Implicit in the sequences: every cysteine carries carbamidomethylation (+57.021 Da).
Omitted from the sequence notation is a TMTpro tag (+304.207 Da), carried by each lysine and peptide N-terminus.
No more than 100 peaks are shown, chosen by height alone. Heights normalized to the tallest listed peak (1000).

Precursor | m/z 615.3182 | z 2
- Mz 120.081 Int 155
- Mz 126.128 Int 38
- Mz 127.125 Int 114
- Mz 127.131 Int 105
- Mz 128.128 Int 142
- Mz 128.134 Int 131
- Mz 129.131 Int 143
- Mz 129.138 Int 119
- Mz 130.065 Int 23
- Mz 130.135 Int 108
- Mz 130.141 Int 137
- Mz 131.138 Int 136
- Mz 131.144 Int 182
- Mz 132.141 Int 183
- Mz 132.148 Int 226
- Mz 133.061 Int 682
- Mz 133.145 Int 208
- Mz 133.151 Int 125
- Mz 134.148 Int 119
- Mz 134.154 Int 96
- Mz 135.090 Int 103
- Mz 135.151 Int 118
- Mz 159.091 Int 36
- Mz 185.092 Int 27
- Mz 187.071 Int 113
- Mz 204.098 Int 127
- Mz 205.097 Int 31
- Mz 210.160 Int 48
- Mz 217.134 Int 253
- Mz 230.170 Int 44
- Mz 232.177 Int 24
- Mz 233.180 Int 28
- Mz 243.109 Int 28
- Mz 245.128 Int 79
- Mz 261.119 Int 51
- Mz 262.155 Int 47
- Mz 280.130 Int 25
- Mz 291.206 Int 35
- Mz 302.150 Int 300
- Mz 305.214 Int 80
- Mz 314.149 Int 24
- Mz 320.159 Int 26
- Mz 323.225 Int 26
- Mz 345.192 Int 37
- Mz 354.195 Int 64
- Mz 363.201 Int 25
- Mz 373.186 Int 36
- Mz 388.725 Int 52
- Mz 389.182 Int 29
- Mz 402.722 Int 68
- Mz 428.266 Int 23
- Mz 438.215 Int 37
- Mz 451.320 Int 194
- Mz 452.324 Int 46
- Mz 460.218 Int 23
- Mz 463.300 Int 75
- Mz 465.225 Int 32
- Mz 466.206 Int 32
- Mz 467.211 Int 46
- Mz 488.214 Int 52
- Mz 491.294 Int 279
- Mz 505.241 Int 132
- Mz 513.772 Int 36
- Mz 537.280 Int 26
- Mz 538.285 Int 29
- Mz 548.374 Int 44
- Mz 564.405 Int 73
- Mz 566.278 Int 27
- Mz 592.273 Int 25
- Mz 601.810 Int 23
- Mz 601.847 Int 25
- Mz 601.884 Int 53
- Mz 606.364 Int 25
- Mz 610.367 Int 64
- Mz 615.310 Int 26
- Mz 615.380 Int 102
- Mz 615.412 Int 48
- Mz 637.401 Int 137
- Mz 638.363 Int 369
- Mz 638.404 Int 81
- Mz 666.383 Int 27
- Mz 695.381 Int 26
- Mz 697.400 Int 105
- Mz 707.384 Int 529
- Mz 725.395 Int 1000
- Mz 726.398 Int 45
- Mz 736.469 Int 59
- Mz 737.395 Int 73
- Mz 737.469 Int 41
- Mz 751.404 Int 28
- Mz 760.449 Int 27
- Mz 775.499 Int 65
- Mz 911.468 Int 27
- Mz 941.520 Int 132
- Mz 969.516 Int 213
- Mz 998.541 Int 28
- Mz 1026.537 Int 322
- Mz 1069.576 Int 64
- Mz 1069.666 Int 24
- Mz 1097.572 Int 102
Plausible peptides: {"WFSPFGAN": "98%"}
Modifications: only the fixed ones; Formula: C54[13C]7H81N11[15N]2O14; Matched intensity: 71%; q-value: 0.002; Source protein: Bifunctional ligase/repressor BirA (birA, P06709); Location: 123-130; Taxon: Escherichia coli; Observed mass: 1228.622 Da; Peptide ends: one end was not made by the enzyme
Fragment matches:
120.081 immonium F
126.128 reporter
127.125 reporter
127.131 reporter
128.128 reporter
128.134 reporter
129.131 reporter
129.138 reporter
130.135 reporter
130.141 reporter
131.138 reporter
131.144 reporter
132.141 reporter
132.148 reporter
133.145 reporter
133.151 reporter
134.148 reporter
134.154 reporter
135.151 reporter
159.091 immonium W
185.092 internal SP
187.071 y2-NH3
204.098 y2
205.097 internal FG
217.134 internal PF-CO
243.109 y3-H2O
245.128 internal PF
261.119 y3
302.150 internal PFG
305.214 tag ion
373.186 internal PFGA
389.182 internal SPFG
463.300 a1
488.214 y5-NH3
491.294 b1
505.241 y5
592.273 y6
610.367 a2
638.363 b2
697.400 a3
707.384 b3-H2O
725.395 b3
726.398 b3 M+1
941.520 a5
969.516 b5
998.541 a6
1026.537 b6
1069.576 a7
1097.572 b7

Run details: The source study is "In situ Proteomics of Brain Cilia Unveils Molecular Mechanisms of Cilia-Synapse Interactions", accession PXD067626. Species sampled: Mus musculus. Proteins were cut into peptides with trypsin. Fragmentation technique: HCD.